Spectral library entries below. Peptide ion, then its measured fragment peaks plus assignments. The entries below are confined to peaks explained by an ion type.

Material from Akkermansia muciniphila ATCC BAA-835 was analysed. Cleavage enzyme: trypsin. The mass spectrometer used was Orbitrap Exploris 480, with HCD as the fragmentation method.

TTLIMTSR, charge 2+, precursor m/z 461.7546
175.107 179 a2
175.121 107 y1
185.094 183 b2-18
203.102 220 b2
298.176 254 b3-18
316.187 62 b3
363.199 138 y3
494.239 756 y4
607.323 782 y5
720.408 999 y6
821.456 58 y7
How sure: 0.99

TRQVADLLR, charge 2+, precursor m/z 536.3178
175.119 594 y1
241.128 211 b2-17
258.154 109 b2
369.190 107 b3-17
401.287 741 y3
527.806 175 precursor-17^2
587.353 186 y5
671.347 999 b6
686.418 223 y6
784.436 299 b7
814.481 412 y7
897.522 299 b8
How sure: 0.99

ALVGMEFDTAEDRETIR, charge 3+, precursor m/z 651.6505
104.053 53 imm. M
120.081 70 imm. F
157.133 402 a2
175.119 92 y1
185.128 334 b2
284.196 27 b3
337.701 33 y5^2
341.222 22 b4
389.246 25 y3
545.778 235 y9^2
603.290 63 y10^2
674.393 42 y5
676.827 215 y11^2
732.345 42 y12-18^2
741.347 244 y12^2
806.868 165 y13^2
826.373 35 y14-18^2
835.378 999 y14^2
875.916 21 y15-18^2
884.914 557 y15^2
1188.545 20 y10-17
How sure: 0.98